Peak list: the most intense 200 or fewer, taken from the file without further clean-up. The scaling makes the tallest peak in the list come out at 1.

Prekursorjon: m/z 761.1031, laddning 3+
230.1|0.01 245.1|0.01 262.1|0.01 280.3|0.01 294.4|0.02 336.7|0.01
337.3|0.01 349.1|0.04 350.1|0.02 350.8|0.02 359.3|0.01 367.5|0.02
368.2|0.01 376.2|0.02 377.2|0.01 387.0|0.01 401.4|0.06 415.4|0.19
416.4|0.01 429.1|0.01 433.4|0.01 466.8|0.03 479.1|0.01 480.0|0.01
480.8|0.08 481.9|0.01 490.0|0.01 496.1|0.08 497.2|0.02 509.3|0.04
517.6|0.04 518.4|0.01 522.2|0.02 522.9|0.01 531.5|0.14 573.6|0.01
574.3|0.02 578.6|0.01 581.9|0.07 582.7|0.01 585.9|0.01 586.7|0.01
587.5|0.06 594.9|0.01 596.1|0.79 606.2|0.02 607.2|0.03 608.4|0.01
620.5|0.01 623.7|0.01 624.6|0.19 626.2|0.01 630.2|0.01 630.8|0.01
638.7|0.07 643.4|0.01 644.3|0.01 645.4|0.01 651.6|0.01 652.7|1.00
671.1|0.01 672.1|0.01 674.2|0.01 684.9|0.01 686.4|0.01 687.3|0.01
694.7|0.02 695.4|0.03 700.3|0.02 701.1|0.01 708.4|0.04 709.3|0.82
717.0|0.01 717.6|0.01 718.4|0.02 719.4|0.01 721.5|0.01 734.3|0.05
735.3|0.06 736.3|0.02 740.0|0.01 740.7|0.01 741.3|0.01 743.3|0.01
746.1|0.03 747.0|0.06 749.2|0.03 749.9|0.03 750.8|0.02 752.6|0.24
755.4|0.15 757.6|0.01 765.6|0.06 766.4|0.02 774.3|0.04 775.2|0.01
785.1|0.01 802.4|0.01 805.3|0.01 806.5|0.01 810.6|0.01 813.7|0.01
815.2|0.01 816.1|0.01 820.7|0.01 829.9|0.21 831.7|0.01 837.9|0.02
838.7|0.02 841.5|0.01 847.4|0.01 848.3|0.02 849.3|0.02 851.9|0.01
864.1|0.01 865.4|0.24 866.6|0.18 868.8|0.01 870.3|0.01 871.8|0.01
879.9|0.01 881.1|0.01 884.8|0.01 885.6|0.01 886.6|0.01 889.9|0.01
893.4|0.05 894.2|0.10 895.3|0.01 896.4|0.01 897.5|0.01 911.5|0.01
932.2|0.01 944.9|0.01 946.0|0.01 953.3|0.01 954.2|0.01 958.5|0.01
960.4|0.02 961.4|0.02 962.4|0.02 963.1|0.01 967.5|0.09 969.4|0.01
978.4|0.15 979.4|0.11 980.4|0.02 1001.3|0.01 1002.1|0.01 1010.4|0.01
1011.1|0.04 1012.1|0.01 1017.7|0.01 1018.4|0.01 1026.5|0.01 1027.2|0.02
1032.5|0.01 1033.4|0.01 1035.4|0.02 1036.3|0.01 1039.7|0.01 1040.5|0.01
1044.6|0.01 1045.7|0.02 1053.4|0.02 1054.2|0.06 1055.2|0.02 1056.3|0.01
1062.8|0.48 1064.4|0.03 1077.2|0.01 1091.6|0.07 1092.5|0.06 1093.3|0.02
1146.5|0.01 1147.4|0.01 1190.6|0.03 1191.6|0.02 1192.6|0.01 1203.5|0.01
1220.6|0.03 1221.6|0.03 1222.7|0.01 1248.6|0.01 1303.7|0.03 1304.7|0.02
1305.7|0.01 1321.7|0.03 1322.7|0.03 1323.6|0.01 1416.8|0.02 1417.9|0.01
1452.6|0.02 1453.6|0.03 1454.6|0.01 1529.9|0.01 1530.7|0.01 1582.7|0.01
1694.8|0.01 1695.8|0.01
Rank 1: (+229.16)-K(+229.16)LEMTELLLQQFSSR
Confidence in the match: 99%
Modifications: a TMT 6/10/11-plex tag on the N-terminus and a TMT 6/10/11-plex tag on K1
Elemental formula: C96[13C]8H175N23[15N]2O29S
Precursor mass error: -1.9 ppm
Cleavages seen: 12 of 14
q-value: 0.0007
Species: Homo sapiens
Neutral mass: 2280.287 Da
Stretches of unproven order: L2-E3
Peak identities: 349.1 y3 | 350.1 y3+i | 415.4 b3^2 | 480.8 b4^2 or y8-18^2 | 496.1 y4 | 497.2 y4+i | 531.5 b5^2 | 587.5 b1 | 596.1 b6^2 | 607.2 y5-17 | 608.4 y5-17+i | 652.7 b7^2 | 709.3 b8^2 | 734.3 y6-18 | 735.3 y6-17 | 736.3 y6-17+i | 752.6 y6 | 755.4 precursor-18^3 | 765.6 b9^2 | 829.9 b10^2 | 865.4 y7 | 893.4 b11^2 | 967.5 b12^2 | 978.4 y8 | 979.4 y8+i | 1054.2 b14^2 | 1091.6 y9 | 1092.5 y9+i | 1190.6 b6 | 1191.6 b6+i | 1220.6 y10 | 1221.6 y10+i | 1321.7 y11 | 1322.7 y11+i | 1452.6 y12

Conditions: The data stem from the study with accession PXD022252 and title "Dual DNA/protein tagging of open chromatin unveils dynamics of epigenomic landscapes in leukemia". The sample was taken from Homo sapiens. Sample conditions: material: nuclear lysate; extract: streptavidin enrichment of biotin-tagged chromatin proteins. The digest was prepared with trypsin. The peptide ions were fragmented by CID; the mass spectrometer was LTQ Orbitrap. Fragments were measured at unit resolution, so match them within 0.5 m/z.